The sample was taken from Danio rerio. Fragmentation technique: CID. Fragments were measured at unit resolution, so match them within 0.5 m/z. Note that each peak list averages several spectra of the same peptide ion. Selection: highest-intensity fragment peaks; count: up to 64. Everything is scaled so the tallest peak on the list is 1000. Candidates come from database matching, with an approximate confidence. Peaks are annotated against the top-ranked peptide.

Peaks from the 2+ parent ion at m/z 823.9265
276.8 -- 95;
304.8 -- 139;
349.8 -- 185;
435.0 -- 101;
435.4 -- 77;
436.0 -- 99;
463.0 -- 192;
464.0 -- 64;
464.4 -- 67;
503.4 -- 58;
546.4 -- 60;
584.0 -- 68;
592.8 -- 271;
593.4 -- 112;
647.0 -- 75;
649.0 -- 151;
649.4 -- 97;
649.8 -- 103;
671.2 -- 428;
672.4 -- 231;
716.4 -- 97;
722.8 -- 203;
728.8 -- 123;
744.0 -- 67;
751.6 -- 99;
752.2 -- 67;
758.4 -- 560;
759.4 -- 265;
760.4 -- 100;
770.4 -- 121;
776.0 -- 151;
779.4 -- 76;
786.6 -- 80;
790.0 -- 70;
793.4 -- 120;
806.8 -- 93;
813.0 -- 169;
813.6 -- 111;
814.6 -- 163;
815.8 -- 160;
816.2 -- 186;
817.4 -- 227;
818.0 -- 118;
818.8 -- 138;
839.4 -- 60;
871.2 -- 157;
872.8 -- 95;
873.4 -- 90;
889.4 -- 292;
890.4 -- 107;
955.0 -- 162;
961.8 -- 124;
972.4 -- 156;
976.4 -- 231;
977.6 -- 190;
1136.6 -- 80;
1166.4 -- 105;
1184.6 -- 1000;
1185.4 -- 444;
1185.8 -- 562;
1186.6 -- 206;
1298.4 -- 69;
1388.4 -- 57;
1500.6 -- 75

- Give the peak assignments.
  671.2: y6+, 758.4: y7+, 972.4: y9+, 1184.6: y11+, 592.8: y11++, 649.4: y12++, 722.8: y13++, 349.8: b3+, 463.0: b4+, 889.4: b8+, 976.4: b9+, 1500.6: b14+, 1166.4: y11-H2O+, 779.4: y14-H2O++, 435.0: a4+, 647.0: a6+, 871.2: y8+ or b8-H2O+, 814.6: precursor-H2O++, 464.0: b4+ iso1, 759.4: y7+ iso1, 890.4: b8+ iso1, 1185.4: y11+ iso1

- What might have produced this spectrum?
  * AMFLPDTLSPADQLK (near certain, 99%)

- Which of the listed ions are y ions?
  y6, y7, y9, y11, y12 and y13.

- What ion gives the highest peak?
  The identity of the m/z 1184.6 peak is y11+: the last 11 residues (PDTLSPADQLK), charge 1+.